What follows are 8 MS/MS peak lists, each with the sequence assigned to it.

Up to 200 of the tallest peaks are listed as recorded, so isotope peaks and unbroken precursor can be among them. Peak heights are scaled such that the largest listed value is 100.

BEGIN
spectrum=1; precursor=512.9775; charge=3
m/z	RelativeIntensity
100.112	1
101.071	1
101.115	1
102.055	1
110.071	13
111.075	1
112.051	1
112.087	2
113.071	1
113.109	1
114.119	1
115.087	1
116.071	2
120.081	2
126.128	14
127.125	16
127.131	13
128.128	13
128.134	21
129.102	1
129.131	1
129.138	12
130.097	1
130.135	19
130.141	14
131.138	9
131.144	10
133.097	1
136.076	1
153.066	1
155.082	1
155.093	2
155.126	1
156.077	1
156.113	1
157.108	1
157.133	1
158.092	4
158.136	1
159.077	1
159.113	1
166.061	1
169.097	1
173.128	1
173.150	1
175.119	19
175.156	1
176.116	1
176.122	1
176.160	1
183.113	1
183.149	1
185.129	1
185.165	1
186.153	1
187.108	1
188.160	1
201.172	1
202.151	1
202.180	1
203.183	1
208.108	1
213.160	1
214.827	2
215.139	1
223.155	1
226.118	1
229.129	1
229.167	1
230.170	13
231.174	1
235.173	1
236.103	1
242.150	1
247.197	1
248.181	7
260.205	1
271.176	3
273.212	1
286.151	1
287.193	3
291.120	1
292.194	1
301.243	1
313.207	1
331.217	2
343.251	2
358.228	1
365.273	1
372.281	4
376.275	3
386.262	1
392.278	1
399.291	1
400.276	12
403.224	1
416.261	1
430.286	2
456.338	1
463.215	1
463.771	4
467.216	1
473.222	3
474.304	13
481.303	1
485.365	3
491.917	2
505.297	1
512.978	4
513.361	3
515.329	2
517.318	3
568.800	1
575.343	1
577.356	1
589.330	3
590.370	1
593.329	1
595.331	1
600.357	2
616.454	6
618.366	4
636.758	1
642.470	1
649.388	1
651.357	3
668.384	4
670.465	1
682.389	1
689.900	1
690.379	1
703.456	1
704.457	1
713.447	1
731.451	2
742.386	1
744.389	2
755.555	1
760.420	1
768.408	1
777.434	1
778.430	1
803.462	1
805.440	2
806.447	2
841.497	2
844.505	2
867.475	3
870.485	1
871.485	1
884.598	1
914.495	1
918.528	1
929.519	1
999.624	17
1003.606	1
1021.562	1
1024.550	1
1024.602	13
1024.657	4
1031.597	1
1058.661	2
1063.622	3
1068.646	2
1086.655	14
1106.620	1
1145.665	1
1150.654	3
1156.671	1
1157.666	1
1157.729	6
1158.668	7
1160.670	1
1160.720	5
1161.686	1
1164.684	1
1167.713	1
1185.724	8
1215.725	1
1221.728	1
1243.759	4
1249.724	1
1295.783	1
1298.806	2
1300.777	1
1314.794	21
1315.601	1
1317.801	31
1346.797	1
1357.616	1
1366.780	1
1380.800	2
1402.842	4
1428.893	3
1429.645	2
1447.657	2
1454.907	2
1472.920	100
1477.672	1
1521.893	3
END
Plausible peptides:
- [TMT6plex]-M[Oxidation]K[TMT6plex]LTDSVLR (probable, 90%)
Chemical formula: C61[13C]8H123N15[15N]2O19S
Mass error: -0.3 ppm
From protein: WD repeat-containing protein 82 (WDR82, Q6UXN9)
Position in protein: 1-9
Measured neutral mass: 1535.911 Da
What each peak is: imm. R-NH3 112.087, reporter ion 126.128, reporter ion 127.125, reporter ion 127.131, reporter ion 128.128, reporter ion 128.134, reporter ion 129.131, reporter ion 129.138, reporter ion 130.135, reporter ion 130.141, reporter ion 131.138, reporter ion 131.144, y(1)-H2O 157.108, y(1)-NH3 158.092, y(1) 175.119, y(1) iso1 176.122, intact tag 230.170, intact tag iso1 231.174, y(2)-NH3 271.176, y(4) 474.304, precursor+++ 512.978, y(5) 589.330, b(2)-CH4SO 670.465, y(6) 690.379, y(7) 803.462, b(4)-CH4SO 884.598, b(5)-CH4SO 999.624, b(5) 1063.622, b(6)-CH4SO 1086.655, b(6) 1150.654, y(8) 1160.720, b(7)-CH4SO 1185.724, a(7) 1221.728, b(7) 1249.724, b(8)-CH4SO 1298.806

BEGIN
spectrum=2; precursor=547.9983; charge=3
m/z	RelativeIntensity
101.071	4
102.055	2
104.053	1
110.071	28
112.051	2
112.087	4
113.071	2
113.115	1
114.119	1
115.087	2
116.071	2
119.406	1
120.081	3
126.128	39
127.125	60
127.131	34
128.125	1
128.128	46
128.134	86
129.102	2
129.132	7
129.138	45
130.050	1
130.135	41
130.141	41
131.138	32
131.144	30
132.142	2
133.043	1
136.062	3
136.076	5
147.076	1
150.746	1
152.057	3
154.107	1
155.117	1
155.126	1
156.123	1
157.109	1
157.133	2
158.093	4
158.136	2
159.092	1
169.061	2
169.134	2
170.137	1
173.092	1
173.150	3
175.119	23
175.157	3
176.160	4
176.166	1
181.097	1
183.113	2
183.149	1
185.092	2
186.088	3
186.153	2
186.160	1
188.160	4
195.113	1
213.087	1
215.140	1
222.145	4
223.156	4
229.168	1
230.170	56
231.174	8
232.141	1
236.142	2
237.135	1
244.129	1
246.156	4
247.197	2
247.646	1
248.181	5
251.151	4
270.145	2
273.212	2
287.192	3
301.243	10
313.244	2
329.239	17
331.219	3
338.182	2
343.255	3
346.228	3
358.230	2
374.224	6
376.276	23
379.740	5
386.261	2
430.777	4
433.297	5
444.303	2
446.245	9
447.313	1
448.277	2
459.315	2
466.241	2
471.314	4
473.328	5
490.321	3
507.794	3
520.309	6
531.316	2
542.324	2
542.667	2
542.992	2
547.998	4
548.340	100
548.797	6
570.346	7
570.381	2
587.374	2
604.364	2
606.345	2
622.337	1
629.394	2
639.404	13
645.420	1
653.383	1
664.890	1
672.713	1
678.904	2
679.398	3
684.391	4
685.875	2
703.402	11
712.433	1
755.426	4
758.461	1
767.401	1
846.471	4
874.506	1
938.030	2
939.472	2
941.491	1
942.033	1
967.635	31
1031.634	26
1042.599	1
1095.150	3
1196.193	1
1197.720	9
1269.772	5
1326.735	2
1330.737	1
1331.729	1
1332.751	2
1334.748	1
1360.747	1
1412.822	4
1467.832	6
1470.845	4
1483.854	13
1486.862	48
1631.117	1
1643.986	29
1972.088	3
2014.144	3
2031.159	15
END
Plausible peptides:
- [TMT6plex]-GSPVNALQNK[TMT6plex]R (probable, 90%)
Chemical formula: C65[13C]8H126N20[15N]2O20
Mass error: +0.2 ppm
From protein: THO complex subunit 2 (THOC2, Q8NI27)
Position in protein: 406-416
Measured neutral mass: 1640.973 Da
What each peak is: imm. Q 101.071, imm. R-NH3 112.087, reporter ion 126.128, reporter ion 127.125, reporter ion 127.131, reporter ion 128.125, reporter ion 128.128, reporter ion 128.134, reporter ion 129.132, reporter ion 129.138, reporter ion 130.135, reporter ion 130.141, reporter ion 131.138, reporter ion 131.144, reporter ion iso1 132.142, y(1)-H2O 157.109, y(1)-NH3 158.093, y(1) 175.119, intact tag 230.170, intact tag iso1 231.174, b(1) 287.192, a(2) 346.228, b(2) 374.224, precursor-NH3+++ 542.324, precursor+++ 547.998, b(4) 570.346, y(3)-NH3 629.394, b(5) 684.391, b(6) 755.426

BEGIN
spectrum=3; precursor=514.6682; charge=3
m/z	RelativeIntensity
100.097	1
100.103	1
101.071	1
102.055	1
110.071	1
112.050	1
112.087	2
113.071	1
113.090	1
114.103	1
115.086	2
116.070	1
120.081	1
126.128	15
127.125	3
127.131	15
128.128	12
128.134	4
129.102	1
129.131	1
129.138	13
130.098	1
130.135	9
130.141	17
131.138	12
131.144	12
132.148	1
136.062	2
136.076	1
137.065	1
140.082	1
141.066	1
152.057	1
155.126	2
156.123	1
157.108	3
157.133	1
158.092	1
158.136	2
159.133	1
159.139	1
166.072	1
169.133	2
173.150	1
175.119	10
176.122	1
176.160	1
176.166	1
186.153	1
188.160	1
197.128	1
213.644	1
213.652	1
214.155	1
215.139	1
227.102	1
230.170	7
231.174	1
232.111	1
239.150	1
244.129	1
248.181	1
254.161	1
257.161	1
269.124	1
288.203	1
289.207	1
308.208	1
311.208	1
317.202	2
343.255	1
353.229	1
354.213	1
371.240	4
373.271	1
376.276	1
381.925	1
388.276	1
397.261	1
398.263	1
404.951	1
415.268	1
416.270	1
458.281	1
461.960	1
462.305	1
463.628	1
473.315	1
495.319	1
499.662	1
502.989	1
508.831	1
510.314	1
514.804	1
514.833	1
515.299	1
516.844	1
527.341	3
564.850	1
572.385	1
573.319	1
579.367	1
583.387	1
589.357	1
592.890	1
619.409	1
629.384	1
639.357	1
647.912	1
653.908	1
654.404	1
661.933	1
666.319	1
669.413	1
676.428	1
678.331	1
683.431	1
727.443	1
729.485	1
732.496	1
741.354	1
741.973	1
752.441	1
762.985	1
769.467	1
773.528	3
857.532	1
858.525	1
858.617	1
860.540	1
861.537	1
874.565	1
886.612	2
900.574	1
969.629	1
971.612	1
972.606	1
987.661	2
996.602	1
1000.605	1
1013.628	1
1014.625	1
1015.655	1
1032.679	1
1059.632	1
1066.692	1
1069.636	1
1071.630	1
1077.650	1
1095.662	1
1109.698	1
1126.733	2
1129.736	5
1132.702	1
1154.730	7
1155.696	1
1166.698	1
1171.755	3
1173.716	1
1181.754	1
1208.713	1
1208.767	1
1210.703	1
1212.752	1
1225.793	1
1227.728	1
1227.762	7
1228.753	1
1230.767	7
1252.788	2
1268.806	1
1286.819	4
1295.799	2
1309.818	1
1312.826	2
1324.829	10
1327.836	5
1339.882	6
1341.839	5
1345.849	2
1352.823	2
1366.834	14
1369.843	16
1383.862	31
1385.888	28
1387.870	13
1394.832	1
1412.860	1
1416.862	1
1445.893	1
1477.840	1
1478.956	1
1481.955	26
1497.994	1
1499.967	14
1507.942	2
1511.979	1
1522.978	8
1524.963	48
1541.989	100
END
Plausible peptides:
- [TMT6plex]-SVK[TMT6plex]LERPVR (probable, 90%)
Chemical formula: C63[13C]8H126N18[15N]2O17
Mass error: +0.6 ppm
From protein: Protein S100-A14 (S100A14, Q9HCY8)
Position in protein: 94-102
Measured neutral mass: 1540.983 Da
What each peak is: imm. E 102.055, imm. R-NH3 112.087, imm. R-NH3 iso1 113.090, reporter ion 126.128, reporter ion 127.125, reporter ion 127.131, reporter ion 128.128, reporter ion 128.134, reporter ion 129.131, reporter ion 129.138, reporter ion 130.135, reporter ion 130.141, reporter ion 131.138, reporter ion 131.144, reporter ion iso1 132.148, y(1)-H2O 157.108, y(1)-NH3 158.092, y(1) 175.119, y(1) iso1 176.122, intact tag 230.170, intact tag iso1 231.174, y(2)-NH3 257.161, a(1) 289.207, b(1) 317.202, y(3)-H2O 353.229, y(3)-NH3 354.213, y(3) 371.240, a(2) 388.276, b(2)-H2O 398.263, b(2) 416.270, y(4)-NH3 510.314, y(4) 527.341, y(5)-NH3 639.357, y(6)-NH3 752.441, y(6) 769.467, b(3) 773.528, a(4) 858.617, b(4) 886.612, a(5) 987.661, b(5) 1015.655, y(7)-NH3 1109.698, y(7) 1126.733, b(6)-NH3 1154.730, b(6) 1171.755, y(8)-NH3 1208.767, y(8) 1225.793, b(7) 1268.806, precursor 1541.989

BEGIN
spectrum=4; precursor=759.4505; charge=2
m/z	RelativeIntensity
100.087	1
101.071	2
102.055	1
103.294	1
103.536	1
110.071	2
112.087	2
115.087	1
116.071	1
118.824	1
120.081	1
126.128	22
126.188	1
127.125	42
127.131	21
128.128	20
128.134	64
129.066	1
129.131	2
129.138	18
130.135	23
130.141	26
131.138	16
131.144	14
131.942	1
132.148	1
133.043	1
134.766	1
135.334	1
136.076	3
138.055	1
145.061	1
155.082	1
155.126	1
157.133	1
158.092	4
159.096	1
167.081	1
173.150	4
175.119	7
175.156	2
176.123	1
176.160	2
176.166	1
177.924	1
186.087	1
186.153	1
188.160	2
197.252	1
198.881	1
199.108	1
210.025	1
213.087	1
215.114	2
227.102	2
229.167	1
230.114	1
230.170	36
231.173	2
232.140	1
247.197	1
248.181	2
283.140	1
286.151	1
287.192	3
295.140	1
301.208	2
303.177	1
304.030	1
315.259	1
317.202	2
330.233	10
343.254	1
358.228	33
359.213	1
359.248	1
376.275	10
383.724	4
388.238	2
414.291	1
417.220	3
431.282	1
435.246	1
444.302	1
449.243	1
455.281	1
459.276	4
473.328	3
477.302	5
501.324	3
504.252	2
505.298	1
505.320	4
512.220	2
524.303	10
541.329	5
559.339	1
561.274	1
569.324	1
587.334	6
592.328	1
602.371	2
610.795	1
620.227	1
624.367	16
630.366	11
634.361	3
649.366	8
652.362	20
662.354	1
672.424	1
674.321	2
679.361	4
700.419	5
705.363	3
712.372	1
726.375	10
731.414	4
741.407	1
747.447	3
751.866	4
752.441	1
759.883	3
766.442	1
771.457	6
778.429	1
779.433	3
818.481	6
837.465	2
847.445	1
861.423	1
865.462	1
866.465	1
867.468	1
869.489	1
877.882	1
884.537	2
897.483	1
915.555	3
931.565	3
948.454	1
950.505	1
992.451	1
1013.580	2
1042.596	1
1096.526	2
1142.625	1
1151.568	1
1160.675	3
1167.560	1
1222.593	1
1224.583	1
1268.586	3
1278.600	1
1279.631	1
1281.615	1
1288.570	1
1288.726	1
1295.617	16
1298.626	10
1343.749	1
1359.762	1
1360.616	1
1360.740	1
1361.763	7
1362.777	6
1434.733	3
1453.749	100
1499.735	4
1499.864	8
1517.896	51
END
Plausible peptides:
- [TMT6plex]-QTQLALEEK[TMT6plex] (confident, 99%)
Chemical formula: C61[13C]8H118N14[15N]2O21
Mass error: -0.1 ppm
From protein: Plasmalemma vesicle-associated protein (PLVAP, Q9BX97)
Position in protein: 343-351
Measured neutral mass: 1516.886 Da
What each peak is: imm. Q 101.071, imm. E 102.055, reporter ion 126.128, reporter ion 127.125, reporter ion 127.131, reporter ion 128.128, reporter ion 128.134, reporter ion 129.131, reporter ion 129.138, reporter ion 130.135, reporter ion 130.141, reporter ion 131.138, reporter ion 131.144, reporter ion iso1 132.148, intact tag 230.170, intact tag iso1 231.173, a(1) 330.233, b(1) 358.228, y(1)-NH3 359.248, y(1) 376.275, a(2) 431.282, b(2) 459.276, y(2) 505.320, a(3) 559.339, b(3)-H2O 569.324, b(3) 587.334, y(3) 634.361, a(4) 672.424, b(4) 700.419, y(4) 747.447, b(5) 771.457, y(5) 818.481, b(6) 884.537, y(6) 931.565, b(7) 1013.580, y(7)-NH3 1042.596, b(8) 1142.625, y(8) 1160.675, precursor 1517.896

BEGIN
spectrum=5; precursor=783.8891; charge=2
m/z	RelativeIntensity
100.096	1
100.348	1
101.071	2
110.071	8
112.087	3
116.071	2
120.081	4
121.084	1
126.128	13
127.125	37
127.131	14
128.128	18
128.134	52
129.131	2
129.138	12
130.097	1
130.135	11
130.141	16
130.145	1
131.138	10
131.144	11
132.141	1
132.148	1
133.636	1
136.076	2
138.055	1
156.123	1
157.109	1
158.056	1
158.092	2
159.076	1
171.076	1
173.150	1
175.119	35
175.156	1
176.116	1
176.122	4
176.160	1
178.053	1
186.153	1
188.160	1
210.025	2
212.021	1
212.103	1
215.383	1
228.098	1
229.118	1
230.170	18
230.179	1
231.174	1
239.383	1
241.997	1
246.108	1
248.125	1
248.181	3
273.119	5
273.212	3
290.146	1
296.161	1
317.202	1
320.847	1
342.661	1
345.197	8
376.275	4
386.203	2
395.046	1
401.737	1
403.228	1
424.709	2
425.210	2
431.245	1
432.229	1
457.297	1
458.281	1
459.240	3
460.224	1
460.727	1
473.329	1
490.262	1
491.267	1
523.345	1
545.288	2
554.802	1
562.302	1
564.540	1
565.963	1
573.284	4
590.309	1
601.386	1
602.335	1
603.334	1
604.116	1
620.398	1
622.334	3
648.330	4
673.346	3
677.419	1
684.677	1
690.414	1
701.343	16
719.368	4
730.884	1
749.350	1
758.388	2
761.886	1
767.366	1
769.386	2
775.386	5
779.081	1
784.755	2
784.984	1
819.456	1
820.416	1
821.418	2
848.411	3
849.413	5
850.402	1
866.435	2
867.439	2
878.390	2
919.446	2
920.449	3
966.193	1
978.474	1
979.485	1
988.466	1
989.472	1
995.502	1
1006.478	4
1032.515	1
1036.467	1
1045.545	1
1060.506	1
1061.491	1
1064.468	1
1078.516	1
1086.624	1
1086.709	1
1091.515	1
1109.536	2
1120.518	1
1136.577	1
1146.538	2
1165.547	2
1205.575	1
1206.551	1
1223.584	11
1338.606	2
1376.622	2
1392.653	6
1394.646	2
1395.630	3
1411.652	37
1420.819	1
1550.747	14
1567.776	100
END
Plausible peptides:
- [TMT6plex]-DNNQFASASLDR (confident, 99%)
Chemical formula: C62[13C]4H104N19[15N]O24
Mass error: -0.0 ppm
From protein: Coatomer subunit beta' (COPB2, P35606)
Position in protein: 154-165
Measured neutral mass: 1565.764 Da
What each peak is: imm. Q 101.071, imm. R-NH3 112.087, imm. F 120.081, imm. F iso1 121.084, reporter ion 126.128, reporter ion 127.125, reporter ion 127.131, reporter ion 128.128, reporter ion 128.134, reporter ion 129.131, reporter ion 129.138, reporter ion 130.135, reporter ion 130.141, reporter ion 130.145, reporter ion 131.138, reporter ion 131.144, reporter ion iso1 132.141, reporter ion iso1 132.148, y(1)-H2O 157.109, y(1)-NH3 158.092, y(1) 175.119, y(1) iso1 176.122, int SAS-H2O 228.098, intact tag 230.170, intact tag iso1 231.174, int SAS 246.108, y(2)-NH3 273.119, y(2) 290.146, a(1) 317.202, b(1) 345.197, y(3)-NH3 386.203, y(3) 403.228, y(8)-NH3++ 425.210, a(2) 431.245, b(2) 459.240, y(4) 490.262, a(3) 545.288, b(3) 573.284, y(6) 648.330, a(4) 673.346, b(4) 701.343, y(7) 719.368, a(5) 820.416, b(5) 848.411, y(8)-NH3 849.413, y(8) 866.435, y(8) iso1 867.439, b(6) 919.446, b(7)-H2O 988.466, b(7) 1006.478, y(10)-NH3 1091.515, b(9)-H2O 1146.538, b(11) 1392.653

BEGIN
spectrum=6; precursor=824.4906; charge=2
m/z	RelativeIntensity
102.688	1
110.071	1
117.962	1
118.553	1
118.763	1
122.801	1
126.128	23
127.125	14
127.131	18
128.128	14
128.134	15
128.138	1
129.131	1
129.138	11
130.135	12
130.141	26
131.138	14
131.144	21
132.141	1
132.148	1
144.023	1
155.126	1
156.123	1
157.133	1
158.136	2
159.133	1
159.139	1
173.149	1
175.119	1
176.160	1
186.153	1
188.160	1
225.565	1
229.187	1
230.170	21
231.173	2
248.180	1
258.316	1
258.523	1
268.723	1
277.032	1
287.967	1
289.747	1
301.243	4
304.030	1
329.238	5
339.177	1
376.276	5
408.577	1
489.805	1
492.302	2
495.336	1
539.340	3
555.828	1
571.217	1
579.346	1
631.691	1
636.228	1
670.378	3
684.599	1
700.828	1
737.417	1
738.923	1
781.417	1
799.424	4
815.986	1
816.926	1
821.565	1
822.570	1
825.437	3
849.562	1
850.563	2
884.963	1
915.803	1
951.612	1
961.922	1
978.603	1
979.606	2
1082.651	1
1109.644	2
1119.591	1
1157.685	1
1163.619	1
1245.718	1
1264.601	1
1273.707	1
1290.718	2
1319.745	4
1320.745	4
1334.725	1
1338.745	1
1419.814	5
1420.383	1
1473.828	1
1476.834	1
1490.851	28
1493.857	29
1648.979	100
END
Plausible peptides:
- [TMT6plex]-VYK[TMT6plex]EMYK[TMT6plex] (probable, 90%)
Chemical formula: C69[13C]12H129N12[15N]3O18S
Mass error: -0.5 ppm
Measured neutral mass: 1646.967 Da
What each peak is: reporter ion 126.128, reporter ion 127.125, reporter ion 127.131, reporter ion 128.128, reporter ion 128.134, reporter ion 128.138, reporter ion 129.131, reporter ion 129.138, reporter ion 130.135, reporter ion 130.141, reporter ion 131.138, reporter ion 131.144, reporter ion iso1 132.141, reporter ion iso1 132.148, intact tag 230.170, intact tag iso1 231.173, a(1) 301.243, b(1) 329.238, y(1) 376.276, b(4)++ 489.805, b(2) 492.302, y(2) 539.340, y(3) 670.378, y(4)-H2O 781.417, y(4) 799.424, precursor-NH3++ 815.986, a(3) 821.565, b(3) 849.562, b(4) 978.603, b(5) 1109.644, y(6) 1319.745, y(6) iso1 1320.745

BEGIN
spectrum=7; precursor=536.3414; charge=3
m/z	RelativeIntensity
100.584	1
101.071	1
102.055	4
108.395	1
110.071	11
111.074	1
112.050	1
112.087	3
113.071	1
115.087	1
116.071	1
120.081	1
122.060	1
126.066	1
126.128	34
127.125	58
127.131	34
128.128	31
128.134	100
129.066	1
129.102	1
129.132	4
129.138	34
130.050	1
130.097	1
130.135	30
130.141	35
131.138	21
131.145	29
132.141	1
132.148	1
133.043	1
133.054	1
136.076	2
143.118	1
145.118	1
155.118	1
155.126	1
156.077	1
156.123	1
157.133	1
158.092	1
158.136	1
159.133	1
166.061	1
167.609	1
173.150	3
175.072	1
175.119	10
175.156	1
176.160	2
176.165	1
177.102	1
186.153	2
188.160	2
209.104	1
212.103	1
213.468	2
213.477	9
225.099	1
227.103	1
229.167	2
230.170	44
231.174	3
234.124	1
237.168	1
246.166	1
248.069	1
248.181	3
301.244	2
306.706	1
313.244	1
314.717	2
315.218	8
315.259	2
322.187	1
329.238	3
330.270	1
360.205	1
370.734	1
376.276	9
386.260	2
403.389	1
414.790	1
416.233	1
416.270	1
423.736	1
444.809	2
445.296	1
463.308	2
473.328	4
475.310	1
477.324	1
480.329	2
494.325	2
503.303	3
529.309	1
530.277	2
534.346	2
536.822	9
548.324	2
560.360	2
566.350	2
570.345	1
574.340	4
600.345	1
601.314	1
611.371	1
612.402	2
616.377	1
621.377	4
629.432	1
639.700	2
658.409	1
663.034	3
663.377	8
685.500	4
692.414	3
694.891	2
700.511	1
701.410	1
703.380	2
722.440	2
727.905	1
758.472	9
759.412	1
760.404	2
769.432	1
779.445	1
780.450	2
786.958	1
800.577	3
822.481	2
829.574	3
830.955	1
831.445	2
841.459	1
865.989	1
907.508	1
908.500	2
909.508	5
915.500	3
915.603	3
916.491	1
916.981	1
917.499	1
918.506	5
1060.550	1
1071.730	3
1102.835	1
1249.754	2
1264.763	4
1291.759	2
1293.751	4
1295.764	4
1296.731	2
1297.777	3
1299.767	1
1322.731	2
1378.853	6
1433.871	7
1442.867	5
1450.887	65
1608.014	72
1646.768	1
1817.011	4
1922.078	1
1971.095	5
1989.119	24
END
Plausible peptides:
- [TMT6plex]-IK[TMT6plex]QSASGTK[TMT6plex] (probable, 90%)
Chemical formula: C62[13C]12H130N15[15N]3O20
Mass error: +0.1 ppm
Measured neutral mass: 1606.002 Da
What each peak is: imm. Q 101.071, reporter ion 126.128, reporter ion 127.125, reporter ion 127.131, reporter ion 128.128, reporter ion 128.134, reporter ion 129.132, reporter ion 129.138, reporter ion 130.135, reporter ion 130.141, reporter ion 131.138, reporter ion 131.145, reporter ion iso1 132.141, reporter ion iso1 132.148, intact tag 230.170, intact tag iso1 231.174, a(1) 315.259, y(1) 376.276, b(3)++ 414.790, y(2) 477.324, y(3) 534.346, b(8)++ 616.377, y(4) 621.377, y(5) 692.414, b(2) 700.511, y(6) 779.445, a(3) 800.577, y(7) 907.508, b(4) 915.603, y(8) 1264.763

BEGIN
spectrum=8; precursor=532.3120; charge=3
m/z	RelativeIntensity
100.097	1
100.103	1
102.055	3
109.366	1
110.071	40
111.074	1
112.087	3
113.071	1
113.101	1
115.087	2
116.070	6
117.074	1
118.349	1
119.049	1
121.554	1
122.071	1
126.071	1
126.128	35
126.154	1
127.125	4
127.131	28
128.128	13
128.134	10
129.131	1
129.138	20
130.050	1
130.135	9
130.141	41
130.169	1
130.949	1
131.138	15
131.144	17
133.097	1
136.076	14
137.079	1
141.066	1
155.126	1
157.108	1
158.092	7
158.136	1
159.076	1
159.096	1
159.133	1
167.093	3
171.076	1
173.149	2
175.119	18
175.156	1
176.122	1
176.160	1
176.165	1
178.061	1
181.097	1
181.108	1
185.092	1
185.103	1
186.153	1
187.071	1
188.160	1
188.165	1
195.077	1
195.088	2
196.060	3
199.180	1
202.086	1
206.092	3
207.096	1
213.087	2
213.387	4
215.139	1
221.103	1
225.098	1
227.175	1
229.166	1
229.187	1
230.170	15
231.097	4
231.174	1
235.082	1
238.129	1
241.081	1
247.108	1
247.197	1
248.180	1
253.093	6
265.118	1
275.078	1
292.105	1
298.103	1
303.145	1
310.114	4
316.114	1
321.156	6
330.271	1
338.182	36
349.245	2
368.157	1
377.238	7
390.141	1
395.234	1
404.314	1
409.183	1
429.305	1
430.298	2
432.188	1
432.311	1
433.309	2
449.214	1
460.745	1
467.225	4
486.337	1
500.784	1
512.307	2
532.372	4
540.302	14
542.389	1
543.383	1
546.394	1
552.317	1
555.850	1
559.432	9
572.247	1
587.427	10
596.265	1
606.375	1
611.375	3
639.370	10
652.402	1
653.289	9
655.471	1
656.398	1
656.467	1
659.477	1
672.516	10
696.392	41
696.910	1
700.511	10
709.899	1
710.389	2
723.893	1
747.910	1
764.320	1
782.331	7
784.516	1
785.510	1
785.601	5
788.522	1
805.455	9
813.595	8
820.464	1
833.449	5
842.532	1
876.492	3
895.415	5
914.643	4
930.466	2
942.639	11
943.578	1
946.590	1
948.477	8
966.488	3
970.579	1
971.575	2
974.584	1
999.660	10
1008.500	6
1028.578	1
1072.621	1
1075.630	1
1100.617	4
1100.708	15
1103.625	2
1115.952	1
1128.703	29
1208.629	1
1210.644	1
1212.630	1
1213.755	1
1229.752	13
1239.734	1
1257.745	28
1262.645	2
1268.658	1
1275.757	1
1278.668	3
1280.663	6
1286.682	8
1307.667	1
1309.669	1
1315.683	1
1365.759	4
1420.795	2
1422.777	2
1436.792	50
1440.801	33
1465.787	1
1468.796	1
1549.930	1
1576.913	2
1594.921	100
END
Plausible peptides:
- [TMT6plex]-K[TMT6plex]LLEGEEYR (confident, 99%)
Chemical formula: C66[13C]8H121N15[15N]2O21
Mass error: +0.6 ppm
Measured neutral mass: 1593.914 Da
What each peak is: imm. E 102.055, imm. R-NH3 112.087, reporter ion 126.128, reporter ion 127.125, reporter ion 127.131, reporter ion 128.128, reporter ion 128.134, reporter ion 129.131, reporter ion 129.138, reporter ion 130.135, reporter ion 130.141, reporter ion 131.138, reporter ion 131.144, imm. Y 136.076, imm. Y iso1 137.079, y(1)-H2O 157.108, y(1)-NH3 158.092, y(1)-NH3 iso1 159.096, y(1) 175.119, y(1) iso1 176.122, intact tag 230.170, intact tag iso1 231.174, int EGE-H2O 298.103, int EGE 316.114, y(2)-NH3 321.156, y(2) 338.182, y(3)-H2O 449.214, y(3) 467.225, b(6)-H2O++ 555.850, a(1) 559.432, b(1) 587.427, y(4) 596.265, y(5) 653.289, a(2) 672.516, b(2) 700.511, y(6)-H2O 764.320, y(6) 782.331, a(3) 785.601, b(3) 813.595, y(7) 895.415, a(4) 914.643, b(4) 942.639, b(5) 999.660, y(8) 1008.500, a(6) 1100.708, b(6) 1128.703, a(7) 1229.752, b(7)-H2O 1239.734, b(7) 1257.745, precursor 1594.921

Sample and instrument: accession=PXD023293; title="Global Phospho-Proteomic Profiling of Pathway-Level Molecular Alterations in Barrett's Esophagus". The sample derives from Homo sapiens. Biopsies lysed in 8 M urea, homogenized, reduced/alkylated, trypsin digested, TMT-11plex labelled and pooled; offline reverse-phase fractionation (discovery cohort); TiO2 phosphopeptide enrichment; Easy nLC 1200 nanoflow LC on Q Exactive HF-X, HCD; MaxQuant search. Protein digestion was performed with trypsin. Tandem mass spectra were obtained on Q Exactive HF-X. Fragments with a clear isotope pattern were recalculated as singly charged ions.